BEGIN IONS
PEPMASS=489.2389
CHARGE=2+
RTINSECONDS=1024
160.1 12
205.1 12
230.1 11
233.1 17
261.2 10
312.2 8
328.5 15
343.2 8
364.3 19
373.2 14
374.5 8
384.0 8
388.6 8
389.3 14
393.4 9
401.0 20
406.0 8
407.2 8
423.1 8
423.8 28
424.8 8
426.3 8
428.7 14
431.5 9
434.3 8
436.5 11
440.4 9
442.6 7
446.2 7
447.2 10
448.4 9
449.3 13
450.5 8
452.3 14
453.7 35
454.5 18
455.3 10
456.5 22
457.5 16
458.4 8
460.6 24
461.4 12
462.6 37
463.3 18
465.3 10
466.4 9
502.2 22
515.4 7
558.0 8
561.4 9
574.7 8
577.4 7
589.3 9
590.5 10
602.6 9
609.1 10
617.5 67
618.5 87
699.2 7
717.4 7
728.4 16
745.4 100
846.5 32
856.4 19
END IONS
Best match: MTQDLQNK - firm, 99%
Formula: C39H68N12O15S; Theoretical neutral mass: 976.4648 Da; Precursor error: -1.6 ppm; Explained intensity: 35%; Bond coverage: 6 of 7; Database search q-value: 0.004; Source protein: Golgin B1 (Golgb1, G3V6A8); Position in protein: 1087-1094; Taxon: Rattus norvegicus; Order not shown by the fragments: N7-K8
Interpreted peaks: {"261.2": "y2 +NK", "389.3": "y3 +Q", "502.2": "y4 +L", "617.5": "y5 +D", "745.4": "y6 +Q", "373.2": "y6++", "846.5": "y7 +T", "423.8": "y7++", "233.1": "b2 +MT", "589.3": "b5 +QDL", "717.4": "b6 +Q", "728.4": "y6-NH3", "343.2": "b3-H2O", "699.2": "b6-H2O", "205.1": "a2"}

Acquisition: The sample is from Rattus norvegicus. Sample conditions: material: brain membranes; extract: affinity purified protein complexes, in-gel tryptic digest. Cleaved with trypsin. MS used: LTQ Orbitrap Elite. Fragment masses are of low resolution, good to about 0.5 m/z.